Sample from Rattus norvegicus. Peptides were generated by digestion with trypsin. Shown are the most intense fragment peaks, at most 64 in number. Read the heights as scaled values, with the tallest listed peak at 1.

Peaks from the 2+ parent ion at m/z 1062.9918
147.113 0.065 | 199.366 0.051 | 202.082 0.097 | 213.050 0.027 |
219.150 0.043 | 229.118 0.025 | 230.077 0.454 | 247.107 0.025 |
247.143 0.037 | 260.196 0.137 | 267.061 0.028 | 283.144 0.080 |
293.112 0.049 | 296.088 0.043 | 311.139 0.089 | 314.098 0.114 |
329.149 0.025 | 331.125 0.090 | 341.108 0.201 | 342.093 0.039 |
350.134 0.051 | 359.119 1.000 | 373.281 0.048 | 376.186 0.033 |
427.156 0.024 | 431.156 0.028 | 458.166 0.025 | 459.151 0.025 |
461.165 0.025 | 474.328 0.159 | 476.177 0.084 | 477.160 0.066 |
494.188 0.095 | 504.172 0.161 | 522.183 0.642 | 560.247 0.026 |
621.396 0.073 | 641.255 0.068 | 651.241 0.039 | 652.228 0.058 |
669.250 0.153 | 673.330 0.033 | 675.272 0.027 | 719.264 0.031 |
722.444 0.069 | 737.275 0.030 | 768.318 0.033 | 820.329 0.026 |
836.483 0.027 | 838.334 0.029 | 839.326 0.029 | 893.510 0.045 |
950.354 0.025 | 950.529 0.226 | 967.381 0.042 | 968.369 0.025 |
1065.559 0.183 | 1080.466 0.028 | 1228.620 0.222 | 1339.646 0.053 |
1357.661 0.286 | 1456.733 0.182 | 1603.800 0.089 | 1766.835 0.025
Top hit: D[Carbamidomethyl]GEYFVEYDGGNTFTILK
Estimated confidence: 0.35
Close rivals: [Carbamidomethyl]-DGEYFVEYDGGNTFTILK (0.35); none of these (0.30)
Same sequence; the site is what is uncertain.
Annotation for the leading candidate: b3 = 359.12, b4 = 522.18, b2 = 230.08, y12 = 1357.66, y9 = 950.53, y11 = 1228.62, b3-H2O = 341.11, y10 = 1065.56, y13 = 1456.73, b4-H2O = 504.17, y4 = 474.33, b5 = 669.25, y2 = 260.20, a2 = 202.08, a4 = 494.19, a3 = 331.13, internal YF = 311.14, y14 = 1603.80, internal YF-CO = 283.14, y5 = 621.40, y6 = 722.44, a5 = 641.26, y1 = 147.11, y12-H2O = 1339.65, internal GEY = 350.13, internal EY = 293.11, y3 = 373.28, y8 = 893.51, internal FV-CO = 219.15, b5-H2O = 651.24, internal FV = 247.14, b6 = 768.32, internal FVE = 376.19, y7 = 836.48, internal VE = 229.12